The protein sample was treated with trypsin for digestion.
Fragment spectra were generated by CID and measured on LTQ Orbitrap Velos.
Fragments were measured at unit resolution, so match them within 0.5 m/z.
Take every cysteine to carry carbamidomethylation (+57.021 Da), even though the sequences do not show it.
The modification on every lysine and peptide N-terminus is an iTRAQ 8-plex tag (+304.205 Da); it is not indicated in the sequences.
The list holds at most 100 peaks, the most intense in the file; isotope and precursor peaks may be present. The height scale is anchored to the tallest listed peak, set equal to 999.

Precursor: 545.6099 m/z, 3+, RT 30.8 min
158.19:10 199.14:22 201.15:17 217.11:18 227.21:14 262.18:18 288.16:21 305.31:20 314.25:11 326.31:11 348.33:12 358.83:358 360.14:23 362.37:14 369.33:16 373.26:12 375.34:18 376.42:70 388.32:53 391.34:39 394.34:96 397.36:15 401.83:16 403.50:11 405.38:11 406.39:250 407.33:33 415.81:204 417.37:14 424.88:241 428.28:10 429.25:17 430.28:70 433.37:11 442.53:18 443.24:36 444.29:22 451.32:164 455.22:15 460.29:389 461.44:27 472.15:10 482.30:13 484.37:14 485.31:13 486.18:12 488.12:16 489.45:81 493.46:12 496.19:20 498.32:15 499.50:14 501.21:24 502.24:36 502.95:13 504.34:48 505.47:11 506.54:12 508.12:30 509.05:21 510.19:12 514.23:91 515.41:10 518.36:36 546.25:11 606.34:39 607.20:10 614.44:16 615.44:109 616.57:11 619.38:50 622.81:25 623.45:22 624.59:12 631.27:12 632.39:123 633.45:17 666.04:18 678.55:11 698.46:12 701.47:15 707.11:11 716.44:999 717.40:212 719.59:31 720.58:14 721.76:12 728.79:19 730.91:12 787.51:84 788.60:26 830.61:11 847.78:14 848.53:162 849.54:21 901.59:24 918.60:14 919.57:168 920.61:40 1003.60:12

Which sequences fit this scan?
TPESEAPDIESR
Match confidence: almost certain, 99%

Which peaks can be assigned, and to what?
358.83 y6^2
391.34 y3
394.34 y7^2
406.39 b1
407.33 b1 M+1
424.88 b5^2
451.32 b6-H2O^2
460.29 b6^2
502.24 y9^2
504.34 y4
505.47 y4 M+1
606.34 y11-H2O^2
615.44 y11^2
619.38 y5
622.81 b9^2
632.39 b3
633.45 b3 M+1
716.44 y6
717.40 y6 M+1
719.59 b4
720.58 b4 M+1
787.51 y7
788.60 y7 M+1
848.53 b5
849.54 b5 M+1
901.59 b6-H2O
919.57 b6
920.61 b6 M+1

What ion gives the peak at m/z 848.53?
That peak, m/z 848.53, is b5: the first 5 residues (TPESE), charge 1+.

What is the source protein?
Protein phosphatase 1 regulatory subunit 21 (Ppp1r21, F1LYZ8, Rattus norvegicus), residues 652 to 663.

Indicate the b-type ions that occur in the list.
b1, b3, b4, b5, b6 and b9.